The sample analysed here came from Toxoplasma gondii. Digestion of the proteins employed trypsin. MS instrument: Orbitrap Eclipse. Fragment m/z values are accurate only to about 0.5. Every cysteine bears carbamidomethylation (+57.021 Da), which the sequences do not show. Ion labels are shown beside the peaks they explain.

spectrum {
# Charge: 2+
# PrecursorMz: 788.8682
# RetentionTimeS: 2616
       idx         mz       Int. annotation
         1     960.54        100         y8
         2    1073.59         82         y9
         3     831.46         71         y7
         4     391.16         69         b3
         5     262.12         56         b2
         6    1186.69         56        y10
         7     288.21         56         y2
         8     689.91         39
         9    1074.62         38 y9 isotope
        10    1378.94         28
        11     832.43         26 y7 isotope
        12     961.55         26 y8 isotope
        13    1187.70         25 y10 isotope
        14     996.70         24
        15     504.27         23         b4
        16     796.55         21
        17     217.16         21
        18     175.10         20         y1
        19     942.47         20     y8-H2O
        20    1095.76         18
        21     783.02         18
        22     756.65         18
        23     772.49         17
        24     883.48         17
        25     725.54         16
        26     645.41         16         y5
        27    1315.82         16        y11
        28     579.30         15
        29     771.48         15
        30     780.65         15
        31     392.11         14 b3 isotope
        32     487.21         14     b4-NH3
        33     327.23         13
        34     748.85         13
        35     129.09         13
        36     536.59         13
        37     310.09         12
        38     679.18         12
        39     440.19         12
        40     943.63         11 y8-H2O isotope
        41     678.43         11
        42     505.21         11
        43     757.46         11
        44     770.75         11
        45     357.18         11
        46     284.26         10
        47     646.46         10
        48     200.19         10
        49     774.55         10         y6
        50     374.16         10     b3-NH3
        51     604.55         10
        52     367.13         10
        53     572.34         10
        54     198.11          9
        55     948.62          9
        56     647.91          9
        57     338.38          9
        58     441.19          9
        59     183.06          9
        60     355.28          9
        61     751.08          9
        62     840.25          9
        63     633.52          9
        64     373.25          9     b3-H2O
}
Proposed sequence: M(+15.99)NELLEGENQDLR
Confidence in the match: 99%
Calculated mass: 1575.7199 Da
Bonds covered: 9 of 12
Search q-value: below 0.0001
Organism: Toxoplasma gondii
Stretches of unproven order: M1-N2, N9-D11